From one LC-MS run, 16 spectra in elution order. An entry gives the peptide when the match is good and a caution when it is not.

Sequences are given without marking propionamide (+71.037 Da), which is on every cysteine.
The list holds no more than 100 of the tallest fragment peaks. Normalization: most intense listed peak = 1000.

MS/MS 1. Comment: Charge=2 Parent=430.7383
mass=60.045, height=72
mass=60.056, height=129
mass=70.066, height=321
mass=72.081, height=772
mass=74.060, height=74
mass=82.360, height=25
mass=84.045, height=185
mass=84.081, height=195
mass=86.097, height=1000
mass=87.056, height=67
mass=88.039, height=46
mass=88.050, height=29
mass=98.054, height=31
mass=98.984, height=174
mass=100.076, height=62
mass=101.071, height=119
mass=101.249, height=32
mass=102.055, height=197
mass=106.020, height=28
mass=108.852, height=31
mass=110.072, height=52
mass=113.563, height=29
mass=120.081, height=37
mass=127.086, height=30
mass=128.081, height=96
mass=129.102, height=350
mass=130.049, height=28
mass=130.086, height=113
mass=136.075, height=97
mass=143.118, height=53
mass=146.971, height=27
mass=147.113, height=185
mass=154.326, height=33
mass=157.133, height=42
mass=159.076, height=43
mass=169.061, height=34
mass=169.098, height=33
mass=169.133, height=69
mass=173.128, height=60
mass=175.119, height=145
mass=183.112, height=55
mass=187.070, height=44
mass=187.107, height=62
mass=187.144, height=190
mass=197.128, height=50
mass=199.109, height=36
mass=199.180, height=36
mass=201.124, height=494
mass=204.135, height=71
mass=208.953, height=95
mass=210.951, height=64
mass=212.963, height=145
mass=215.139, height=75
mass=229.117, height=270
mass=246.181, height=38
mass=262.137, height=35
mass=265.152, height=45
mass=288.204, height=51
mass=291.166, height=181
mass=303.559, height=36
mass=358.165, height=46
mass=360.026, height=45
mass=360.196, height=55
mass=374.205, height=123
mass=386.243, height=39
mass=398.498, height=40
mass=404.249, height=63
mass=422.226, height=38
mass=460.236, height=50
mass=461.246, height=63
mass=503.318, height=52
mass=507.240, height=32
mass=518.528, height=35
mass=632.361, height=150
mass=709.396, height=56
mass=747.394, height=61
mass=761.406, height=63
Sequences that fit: {"VEEVISGK": "99%"}
Cleavages seen: 7 of 7
Peak assignments: 60.05 immonium S, 72.08 immonium V, 84.05 immonium E-H2O, 84.08 immonium K-NH3, 86.10 immonium L/I, 102.06 immonium E, 129.10 y1-H2O+, 130.09 y1-NH3+, 147.11 y1+, 187.11 y2-NH3+, 201.12 a2+, 204.14 y2+, 229.12 b2+, 291.17 y3+, 358.17 b3+, 386.24 y4-H2O+, 404.25 y4+, 422.23 prec-NH3++, 503.32 y5+, 632.36 y6+, 761.41 y7+

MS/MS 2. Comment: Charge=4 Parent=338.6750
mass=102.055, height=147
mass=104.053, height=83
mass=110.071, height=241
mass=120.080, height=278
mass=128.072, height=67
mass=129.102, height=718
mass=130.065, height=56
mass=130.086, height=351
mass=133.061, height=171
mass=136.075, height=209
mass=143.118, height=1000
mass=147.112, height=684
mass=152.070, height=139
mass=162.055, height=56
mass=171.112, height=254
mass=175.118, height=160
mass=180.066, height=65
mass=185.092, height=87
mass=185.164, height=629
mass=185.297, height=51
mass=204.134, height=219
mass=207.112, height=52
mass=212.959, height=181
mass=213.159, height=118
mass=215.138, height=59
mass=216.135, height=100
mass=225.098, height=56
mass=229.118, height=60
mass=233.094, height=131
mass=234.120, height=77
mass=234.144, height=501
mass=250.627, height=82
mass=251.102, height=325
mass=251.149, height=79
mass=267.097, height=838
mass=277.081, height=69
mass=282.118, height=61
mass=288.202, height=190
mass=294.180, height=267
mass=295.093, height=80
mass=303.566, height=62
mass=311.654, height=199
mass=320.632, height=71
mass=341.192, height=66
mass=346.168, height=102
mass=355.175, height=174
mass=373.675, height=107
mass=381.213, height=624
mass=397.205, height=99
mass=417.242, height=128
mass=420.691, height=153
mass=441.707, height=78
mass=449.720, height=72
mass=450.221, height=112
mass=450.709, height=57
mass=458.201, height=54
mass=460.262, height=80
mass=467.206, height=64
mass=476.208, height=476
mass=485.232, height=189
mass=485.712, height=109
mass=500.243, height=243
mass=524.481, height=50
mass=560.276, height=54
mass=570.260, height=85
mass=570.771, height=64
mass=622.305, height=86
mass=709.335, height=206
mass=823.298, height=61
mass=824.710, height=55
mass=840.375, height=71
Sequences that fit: {"LVGLEMSHGSHGK": "99%"}
Cleavages seen: 7 of 12
Peak assignments: 102.06 immonium E, 104.05 immonium M, 110.07 immonium H, 129.10 y1-H2O+, 130.09 y1-NH3+, 147.11 y1+, 185.16 a2+, 204.13 y2+, 213.16 b2+, 234.12 y5-H2O++, 282.12 int SHG, 311.65 y6++, 341.19 y3+, 346.17 y7-H2O++, 355.18 y7++, 420.69 y8++, 476.21 y9-H2O++, 570.26 y11++, 622.31 y6+, 709.34 y7+, 840.38 y8+

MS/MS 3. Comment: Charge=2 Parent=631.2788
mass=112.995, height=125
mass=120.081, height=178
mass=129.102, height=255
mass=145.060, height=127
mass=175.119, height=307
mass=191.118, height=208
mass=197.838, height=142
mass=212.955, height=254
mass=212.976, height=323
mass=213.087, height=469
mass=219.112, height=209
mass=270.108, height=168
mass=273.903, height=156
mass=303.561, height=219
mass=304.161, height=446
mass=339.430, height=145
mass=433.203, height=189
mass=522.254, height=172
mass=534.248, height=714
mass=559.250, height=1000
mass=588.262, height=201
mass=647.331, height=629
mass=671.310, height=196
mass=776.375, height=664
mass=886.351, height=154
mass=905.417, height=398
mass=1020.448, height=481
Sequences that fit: {"SGPDEEITEER": "99%"}
Cleavages seen: 9 of 10
Peak assignments: 145.06 b2+, 175.12 y1+, 213.09 int PD, 270.11 int GPD, 304.16 y2+, 433.20 y3+, 534.25 y4+, 559.25 y9++, 647.33 y5+, 776.38 y6+, 905.42 y7+, 1020.45 y8+

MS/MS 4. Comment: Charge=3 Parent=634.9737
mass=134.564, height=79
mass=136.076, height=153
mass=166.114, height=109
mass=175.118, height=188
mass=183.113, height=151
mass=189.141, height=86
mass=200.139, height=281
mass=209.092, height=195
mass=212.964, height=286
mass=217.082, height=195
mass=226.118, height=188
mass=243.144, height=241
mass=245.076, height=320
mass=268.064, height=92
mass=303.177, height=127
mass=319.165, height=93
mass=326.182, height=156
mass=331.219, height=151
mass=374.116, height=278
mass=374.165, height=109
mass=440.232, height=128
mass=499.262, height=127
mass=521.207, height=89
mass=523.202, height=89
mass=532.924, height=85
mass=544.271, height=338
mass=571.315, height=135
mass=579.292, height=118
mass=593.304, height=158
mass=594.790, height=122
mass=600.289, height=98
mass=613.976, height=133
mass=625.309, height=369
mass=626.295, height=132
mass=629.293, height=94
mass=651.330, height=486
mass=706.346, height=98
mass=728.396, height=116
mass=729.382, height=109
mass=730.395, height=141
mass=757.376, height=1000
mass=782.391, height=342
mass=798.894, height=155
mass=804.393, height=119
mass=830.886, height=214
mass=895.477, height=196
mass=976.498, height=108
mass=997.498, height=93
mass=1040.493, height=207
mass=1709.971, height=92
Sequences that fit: {"NKM(+15.99)PDLPGAAGEPYDRR": "90%"}
Cleavages seen: 6 of 16
Peak assignments: 136.08 immonium Y, 166.11 y2++, 175.12 y1+, 226.12 b2-NH3+, 243.14 b2+, 326.18 b3-CH4SO+, 331.22 y2+, 594.79 y11++, 629.29 prec-NH3+++, 651.33 y12++, 757.38 y14++, 798.89 y15-CH4SO++, 830.89 y15++

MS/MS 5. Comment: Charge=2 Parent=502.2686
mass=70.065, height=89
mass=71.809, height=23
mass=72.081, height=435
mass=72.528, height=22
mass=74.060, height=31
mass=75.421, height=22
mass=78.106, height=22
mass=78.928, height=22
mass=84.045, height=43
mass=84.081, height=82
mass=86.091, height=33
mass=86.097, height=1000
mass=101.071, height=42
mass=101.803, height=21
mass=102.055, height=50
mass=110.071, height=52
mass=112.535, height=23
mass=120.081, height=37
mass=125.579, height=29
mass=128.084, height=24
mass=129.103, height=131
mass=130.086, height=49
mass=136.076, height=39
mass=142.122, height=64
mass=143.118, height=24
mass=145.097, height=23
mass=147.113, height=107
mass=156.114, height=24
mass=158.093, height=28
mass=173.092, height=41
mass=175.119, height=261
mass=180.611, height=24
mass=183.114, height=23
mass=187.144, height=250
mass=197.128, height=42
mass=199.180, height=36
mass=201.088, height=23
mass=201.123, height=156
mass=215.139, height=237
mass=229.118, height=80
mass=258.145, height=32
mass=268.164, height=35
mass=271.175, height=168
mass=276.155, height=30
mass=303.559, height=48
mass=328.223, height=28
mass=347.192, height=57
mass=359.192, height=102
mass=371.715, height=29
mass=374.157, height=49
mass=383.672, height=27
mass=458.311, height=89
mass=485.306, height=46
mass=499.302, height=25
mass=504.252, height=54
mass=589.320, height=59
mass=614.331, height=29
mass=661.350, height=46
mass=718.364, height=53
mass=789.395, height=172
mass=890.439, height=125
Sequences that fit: {"ITAEELAEK": "99%"}
Cleavages seen: 7 of 8
Peak assignments: 74.06 immonium T, 84.05 immonium E-H2O, 84.08 immonium K-NH3, 86.10 immonium L/I, 102.06 immonium E, 129.10 y1-H2O+, 130.09 y1-NH3+, 145.10 int TA-CO, 147.11 y1+, 173.09 int TA, 187.14 a2+, 197.13 b2-H2O+, 201.09 int AE, 215.14 b2+, 258.15 y2-H2O+, 268.16 b3-H2O+, 276.16 y2+, 347.19 y3+, 589.32 y5+, 718.36 y6+, 789.40 y7+, 890.44 y8+

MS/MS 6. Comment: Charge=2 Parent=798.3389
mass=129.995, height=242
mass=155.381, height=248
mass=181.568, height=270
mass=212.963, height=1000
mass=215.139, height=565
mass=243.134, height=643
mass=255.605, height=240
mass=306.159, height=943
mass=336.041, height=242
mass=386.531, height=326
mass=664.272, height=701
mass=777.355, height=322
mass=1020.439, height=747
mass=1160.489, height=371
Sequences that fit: {"IEEGM(+15.99)DQINEDMR": "90%"}
Cleavages seen: 5 of 12
Peak assignments: 215.14 a2+, 243.13 b2+, 306.16 y2+, 664.27 y5+, 777.36 y6+, 1020.44 y8+

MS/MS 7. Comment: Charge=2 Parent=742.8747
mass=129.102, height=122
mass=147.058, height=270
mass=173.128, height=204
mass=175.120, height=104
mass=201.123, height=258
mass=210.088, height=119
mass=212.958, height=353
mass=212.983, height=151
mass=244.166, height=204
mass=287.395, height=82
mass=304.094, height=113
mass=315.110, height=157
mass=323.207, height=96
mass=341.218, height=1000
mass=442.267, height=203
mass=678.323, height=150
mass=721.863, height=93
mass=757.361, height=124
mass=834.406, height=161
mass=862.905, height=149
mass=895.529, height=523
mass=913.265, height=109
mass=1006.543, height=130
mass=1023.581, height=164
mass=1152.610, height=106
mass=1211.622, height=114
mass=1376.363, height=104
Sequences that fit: {"GTCEQGPSIVTPPK": "90%"}
Cleavages seen: 5 of 13
Peak assignments: 129.10 y1-H2O+, 173.13 int SI-CO, 201.12 int SI, 244.17 y2+, 304.09 int CE, 315.11 b3-H2O+, 323.21 y3-H2O+, 341.22 y3+, 442.27 y4+, 895.53 y9+, 1023.58 y10+

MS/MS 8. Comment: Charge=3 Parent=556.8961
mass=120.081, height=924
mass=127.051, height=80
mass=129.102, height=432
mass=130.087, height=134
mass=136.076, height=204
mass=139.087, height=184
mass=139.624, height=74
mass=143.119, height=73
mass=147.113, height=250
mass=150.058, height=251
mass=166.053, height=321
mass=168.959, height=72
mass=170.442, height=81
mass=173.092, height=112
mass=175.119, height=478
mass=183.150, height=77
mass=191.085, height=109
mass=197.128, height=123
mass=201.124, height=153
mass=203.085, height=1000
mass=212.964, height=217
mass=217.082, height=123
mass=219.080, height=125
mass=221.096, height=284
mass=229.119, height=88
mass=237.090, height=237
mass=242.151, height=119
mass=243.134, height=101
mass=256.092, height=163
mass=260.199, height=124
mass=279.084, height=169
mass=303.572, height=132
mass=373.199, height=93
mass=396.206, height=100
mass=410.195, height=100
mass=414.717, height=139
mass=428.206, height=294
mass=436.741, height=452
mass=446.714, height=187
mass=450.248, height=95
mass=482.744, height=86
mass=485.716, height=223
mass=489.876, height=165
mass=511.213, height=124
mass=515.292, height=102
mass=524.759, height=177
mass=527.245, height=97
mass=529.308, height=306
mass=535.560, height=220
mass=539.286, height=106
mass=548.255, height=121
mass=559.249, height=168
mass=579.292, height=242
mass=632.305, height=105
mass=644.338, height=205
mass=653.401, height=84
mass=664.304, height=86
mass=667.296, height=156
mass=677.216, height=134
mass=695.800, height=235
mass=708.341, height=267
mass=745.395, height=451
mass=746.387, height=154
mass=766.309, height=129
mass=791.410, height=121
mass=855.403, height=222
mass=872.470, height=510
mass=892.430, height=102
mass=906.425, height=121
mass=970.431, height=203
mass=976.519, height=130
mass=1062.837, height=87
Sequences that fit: {"M(+15.99)MGSEFDFEEM(+15.99)KR": "50%", "MM(+15.99)GSEFDFEEM(+15.99)KR": "50%"}
Peak assignments, taking the likeliest candidate: 120.08 immonium F, 175.12 y1+, 279.08 b2+, 396.21 y6-CH4SO++, 428.21 y6++, 450.25 y3+, 485.72 y7++, 515.29 y4-CH4SO+, 535.56 prec-CH4SO+++, 559.25 y8++, 579.29 y4+, 644.34 y5-CH4SO+, 667.30 y10++, 695.80 y11++, 708.34 y5+, 791.41 y6-CH4SO+, 855.40 y6+, 970.43 y7+

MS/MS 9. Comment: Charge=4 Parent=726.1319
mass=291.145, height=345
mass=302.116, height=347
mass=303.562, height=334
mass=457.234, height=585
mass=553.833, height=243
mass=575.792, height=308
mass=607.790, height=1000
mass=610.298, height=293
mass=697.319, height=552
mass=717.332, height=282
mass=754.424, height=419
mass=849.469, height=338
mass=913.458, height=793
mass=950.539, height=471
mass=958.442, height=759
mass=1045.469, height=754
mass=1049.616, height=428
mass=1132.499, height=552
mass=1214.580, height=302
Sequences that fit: {"KAVQGGAAAPVVGTVQGPVPGM(+15.99)PPM(+15.99)TQAPR": "60%"}
Peak assignments: 302.12 int PGM(+15.99), 457.23 y8++, 575.79 y11-CH4SO++, 607.79 y11++, 754.42 b9+, 913.46 y8+, 950.54 b11+, 1049.62 b12+, 1214.58 y11+

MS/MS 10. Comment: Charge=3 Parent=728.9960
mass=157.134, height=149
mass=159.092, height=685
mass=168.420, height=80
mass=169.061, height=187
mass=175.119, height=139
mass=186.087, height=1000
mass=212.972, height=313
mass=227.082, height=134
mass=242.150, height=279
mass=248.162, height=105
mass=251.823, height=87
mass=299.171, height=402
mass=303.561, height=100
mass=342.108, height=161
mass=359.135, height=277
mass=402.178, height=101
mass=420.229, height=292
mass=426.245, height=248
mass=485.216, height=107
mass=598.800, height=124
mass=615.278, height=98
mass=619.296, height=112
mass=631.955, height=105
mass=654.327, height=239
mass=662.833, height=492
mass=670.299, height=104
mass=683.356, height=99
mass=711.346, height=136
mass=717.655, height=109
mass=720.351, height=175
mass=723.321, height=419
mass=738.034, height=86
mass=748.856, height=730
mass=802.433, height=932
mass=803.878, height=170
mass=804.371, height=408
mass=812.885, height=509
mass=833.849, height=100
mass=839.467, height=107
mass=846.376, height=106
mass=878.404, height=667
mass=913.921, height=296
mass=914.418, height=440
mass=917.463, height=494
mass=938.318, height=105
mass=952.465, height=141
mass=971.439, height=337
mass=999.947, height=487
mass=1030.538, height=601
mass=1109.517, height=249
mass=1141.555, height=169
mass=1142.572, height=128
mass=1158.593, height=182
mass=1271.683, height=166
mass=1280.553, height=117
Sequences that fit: {"WGDAMQGDQELDQERPPGR": "99%"}
Cleavages seen: 12 of 18
Peak assignments: 159.09 immonium W, 175.12 y1+, 359.14 b3+, 420.23 y7++, 426.25 y4+, 598.80 y10++, 654.33 y11-NH3++, 662.83 y11++, 711.35 y12-H2O++, 720.35 y12++, 723.32 prec-NH3+++, 748.86 y13++, 803.88 y14-H2O++, 804.37 y14-NH3++, 812.89 y14++, 878.40 y15++, 913.92 y16++, 914.42 y16++ isotope, 971.44 y17++, 999.95 y18++
Another precursor seems to contribute: GQIQLDPQTVETK [z=2] - 186.09 b2+, 248.16 y2+, 299.17 b3+, 802.43 y7+, 1030.54 y9+, 1158.59 y10+, 1271.68 y11+

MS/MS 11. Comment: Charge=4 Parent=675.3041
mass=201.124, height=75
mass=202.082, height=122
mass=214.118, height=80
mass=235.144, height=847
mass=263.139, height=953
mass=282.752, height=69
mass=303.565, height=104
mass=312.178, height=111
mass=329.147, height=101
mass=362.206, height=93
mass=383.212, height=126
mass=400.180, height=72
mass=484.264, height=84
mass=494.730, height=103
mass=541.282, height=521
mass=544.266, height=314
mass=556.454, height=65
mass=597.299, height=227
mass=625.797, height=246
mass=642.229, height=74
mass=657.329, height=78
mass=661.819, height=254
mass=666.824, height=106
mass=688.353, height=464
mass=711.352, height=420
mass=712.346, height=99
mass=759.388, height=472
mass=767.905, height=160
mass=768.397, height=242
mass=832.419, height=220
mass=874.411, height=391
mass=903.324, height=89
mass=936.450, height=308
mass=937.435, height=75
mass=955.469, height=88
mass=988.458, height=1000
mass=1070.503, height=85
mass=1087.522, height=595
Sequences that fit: {"NGEDQTQDM(+15.99)ELVETRPSGDGTFQK": "80%", "EGEDQTQDMELVETRPSGDGTFQK at M+1": "10%"}
Peak assignments, taking the likeliest candidate: 597.30 y11++, 661.82 y12++, 711.35 y13++, 759.39 y14-NH3++, 767.91 y14++, 832.42 y15++, 936.45 y9+

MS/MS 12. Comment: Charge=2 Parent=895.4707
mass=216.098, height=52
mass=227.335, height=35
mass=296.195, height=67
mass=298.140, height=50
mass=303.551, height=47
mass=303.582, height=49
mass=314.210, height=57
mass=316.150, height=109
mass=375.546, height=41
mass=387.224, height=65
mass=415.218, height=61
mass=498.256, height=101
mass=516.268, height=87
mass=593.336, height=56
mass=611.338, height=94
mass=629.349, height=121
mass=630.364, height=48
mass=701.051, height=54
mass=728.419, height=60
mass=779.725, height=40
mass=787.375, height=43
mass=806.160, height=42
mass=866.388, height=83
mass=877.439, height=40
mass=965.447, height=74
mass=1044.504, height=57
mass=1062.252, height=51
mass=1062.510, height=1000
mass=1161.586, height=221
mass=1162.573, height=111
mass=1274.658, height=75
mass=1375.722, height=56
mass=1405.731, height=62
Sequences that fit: {"LSDVTLVPVSCSELEK": "90%"}
Cleavages seen: 7 of 15
Peak assignments: 296.20 int VPV, 298.14 b3-H2O+, 314.21 int VTL, 316.15 b3+, 387.22 a4+, 415.22 b4+, 498.26 b5-H2O+, 516.27 b5+, 611.34 b6-H2O+, 629.35 b6+, 728.42 b7+, 866.39 y7+, 965.45 y8+, 1044.50 y9-H2O+, 1062.51 y9+, 1161.59 y10+, 1274.66 y11+, 1375.72 y12+

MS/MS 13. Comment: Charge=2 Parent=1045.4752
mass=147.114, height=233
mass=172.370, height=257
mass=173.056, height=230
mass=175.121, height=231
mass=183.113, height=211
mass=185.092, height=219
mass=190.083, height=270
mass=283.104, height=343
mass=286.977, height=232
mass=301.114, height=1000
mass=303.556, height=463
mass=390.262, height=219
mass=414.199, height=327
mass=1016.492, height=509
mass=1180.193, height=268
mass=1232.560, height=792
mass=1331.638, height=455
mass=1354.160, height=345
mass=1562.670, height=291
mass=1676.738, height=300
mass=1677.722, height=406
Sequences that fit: {"DGQLDTEVSEFYEETTVK": "90%"}
Cleavages seen: 7 of 17
Peak assignments: 147.11 y1+, 173.06 b2+, 283.10 b3-H2O+, 301.11 b3+, 414.20 b4+, 1016.49 y8+, 1232.56 y10+, 1331.64 y11+, 1676.74 y14+

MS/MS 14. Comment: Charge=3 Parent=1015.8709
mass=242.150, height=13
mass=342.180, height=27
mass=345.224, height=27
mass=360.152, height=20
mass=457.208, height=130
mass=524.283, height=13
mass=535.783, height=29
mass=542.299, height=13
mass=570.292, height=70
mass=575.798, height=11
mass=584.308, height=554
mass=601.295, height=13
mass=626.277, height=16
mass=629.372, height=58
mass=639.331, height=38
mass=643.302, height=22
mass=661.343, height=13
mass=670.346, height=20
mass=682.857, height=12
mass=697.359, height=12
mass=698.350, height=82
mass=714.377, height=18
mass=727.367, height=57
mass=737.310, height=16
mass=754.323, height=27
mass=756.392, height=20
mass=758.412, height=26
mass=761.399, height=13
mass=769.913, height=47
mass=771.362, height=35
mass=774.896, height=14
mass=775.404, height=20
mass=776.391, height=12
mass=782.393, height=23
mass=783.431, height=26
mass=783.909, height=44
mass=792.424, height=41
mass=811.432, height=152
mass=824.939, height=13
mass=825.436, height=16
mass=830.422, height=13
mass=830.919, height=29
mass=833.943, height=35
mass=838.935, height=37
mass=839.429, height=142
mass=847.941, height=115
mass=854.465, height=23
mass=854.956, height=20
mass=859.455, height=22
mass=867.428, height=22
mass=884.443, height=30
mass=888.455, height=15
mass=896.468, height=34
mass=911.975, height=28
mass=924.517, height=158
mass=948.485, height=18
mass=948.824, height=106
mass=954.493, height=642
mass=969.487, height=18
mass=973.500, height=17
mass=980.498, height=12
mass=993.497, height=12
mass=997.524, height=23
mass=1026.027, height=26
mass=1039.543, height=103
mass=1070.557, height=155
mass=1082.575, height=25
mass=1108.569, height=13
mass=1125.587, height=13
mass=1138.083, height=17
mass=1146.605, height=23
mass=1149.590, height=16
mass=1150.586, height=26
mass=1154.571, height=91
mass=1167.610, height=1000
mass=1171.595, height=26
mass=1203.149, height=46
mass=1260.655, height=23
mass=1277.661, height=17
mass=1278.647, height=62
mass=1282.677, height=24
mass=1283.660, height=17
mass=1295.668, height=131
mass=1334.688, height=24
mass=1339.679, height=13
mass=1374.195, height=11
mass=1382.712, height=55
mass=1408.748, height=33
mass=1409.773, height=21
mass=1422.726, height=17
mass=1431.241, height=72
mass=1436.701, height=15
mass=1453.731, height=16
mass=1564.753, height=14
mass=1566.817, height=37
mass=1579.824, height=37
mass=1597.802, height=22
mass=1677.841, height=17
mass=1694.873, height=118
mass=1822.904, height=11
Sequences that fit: {"AIPPFDIQIIDDKGNIQPPNTEGNIGIR": "99%"}
Cleavages seen: 20 of 27
Peak assignments: 242.15 int IQ, 342.18 int PPF, 345.22 y3+, 360.15 int PFD, 457.21 int PPFD, 535.78 y10++, 570.29 int PPFDI, 575.80 y11-NH3++, 584.31 y11++, 601.30 int PFDIQ, 629.37 y6+, 639.33 y12-H2O++, 698.35 int PPFDIQ, 714.38 int PFDIQI, 758.41 y7+, 854.47 y16++, 859.46 y8+, 911.98 y17++, 954.49 y26+++, 969.49 y18++, 973.50 y9+, 1026.03 y19++, 1070.56 y10+, 1082.58 y20++, 1138.08 y21-NH3++, 1146.61 y21++, 1149.59 y11-H2O+, 1150.59 y11-NH3+, 1167.61 y11+, 1203.15 y22++, 1260.66 y23++, 1277.66 y12-H2O+, 1278.65 y12-NH3+, 1295.67 y12+, 1374.20 y25-NH3++, 1382.71 y25++, 1408.75 y13+, 1422.73 y26-NH3++, 1431.24 y26++, 1579.82 y15+

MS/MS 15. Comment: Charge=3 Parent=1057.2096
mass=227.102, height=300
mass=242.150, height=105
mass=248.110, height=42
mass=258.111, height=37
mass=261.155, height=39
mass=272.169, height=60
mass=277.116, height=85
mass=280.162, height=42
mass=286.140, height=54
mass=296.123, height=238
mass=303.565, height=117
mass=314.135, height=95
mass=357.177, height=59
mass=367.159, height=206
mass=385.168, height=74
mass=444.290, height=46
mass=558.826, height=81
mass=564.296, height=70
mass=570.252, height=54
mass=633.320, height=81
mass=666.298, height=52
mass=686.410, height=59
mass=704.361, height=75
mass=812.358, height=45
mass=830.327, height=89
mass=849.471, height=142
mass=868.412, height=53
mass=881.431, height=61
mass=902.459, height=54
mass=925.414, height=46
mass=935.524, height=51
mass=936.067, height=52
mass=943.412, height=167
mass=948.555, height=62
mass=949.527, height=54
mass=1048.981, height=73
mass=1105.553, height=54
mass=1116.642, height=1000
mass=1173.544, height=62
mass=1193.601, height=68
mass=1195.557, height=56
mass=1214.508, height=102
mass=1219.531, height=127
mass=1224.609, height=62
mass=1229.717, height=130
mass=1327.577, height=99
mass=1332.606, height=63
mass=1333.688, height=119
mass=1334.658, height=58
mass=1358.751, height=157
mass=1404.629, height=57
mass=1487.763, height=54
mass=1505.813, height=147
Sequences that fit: {"(-17.03)-QLLPESAPAGSQEMELFELPAVYEIGIVR": "90%"}
Cleavages seen: 10 of 28
Peak assignments: 385.17 int PESA, 444.29 y4+, 558.83 y10++, 564.30 b5+, 633.32 b6-H2O+, 686.41 y6+, 704.36 b7-H2O+, 849.47 y7+, 948.56 y8+, 1116.64 y10+, 1224.61 y22++, 1229.72 y11+, 1358.75 y12+, 1404.63 b14-H2O+, 1505.81 y13+

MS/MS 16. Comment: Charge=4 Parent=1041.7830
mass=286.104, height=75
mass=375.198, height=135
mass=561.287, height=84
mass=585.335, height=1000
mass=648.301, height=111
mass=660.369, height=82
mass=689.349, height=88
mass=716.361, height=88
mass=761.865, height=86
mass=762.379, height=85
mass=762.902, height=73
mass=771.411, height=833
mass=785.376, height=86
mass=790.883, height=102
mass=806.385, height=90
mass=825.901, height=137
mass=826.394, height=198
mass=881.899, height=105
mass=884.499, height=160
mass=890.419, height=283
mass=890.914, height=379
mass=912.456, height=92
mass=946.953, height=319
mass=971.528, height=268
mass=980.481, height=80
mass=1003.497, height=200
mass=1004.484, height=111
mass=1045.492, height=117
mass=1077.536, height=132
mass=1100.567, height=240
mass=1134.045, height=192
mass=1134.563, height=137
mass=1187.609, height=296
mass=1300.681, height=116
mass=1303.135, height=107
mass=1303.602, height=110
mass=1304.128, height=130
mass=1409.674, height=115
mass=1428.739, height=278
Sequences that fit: {"HHPLNWLM(+15.99)YSINGAEIIFNPSATIGALSESLWPIEAR": "99%"}
Cleavages seen: 18 of 36
Peak assignments: 375.20 y3+, 585.34 y5+, 648.30 b10++, 761.87 b12++, 762.90 y14-NH3++, 771.41 y6+, 785.38 b6+, 825.90 b14++, 881.90 b15-NH3++, 884.50 y7+, 890.42 b15++, 890.91 b15++ isotope, 946.95 b16++, 971.53 y8+, 1003.50 b17++, 1045.49 b8+, 1100.57 y9+, 1134.05 b19++, 1187.61 y10+, 1300.68 y11+, 1303.14 b23-H2O++, 1428.74 y13+

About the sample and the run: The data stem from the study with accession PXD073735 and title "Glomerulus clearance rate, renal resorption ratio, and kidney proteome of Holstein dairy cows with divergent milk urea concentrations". The sample was prepared from Bos taurus. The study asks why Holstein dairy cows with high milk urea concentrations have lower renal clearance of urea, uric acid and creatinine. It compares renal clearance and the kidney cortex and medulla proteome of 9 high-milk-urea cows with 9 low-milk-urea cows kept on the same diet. Experimental condition: strain: German Holstein; material: kidney cortex and medulla; medium: total mixed ration, 15% crude protein. Protein digestion was performed with trypsin. The experiment used Q Exactive HF as its mass spectrometer.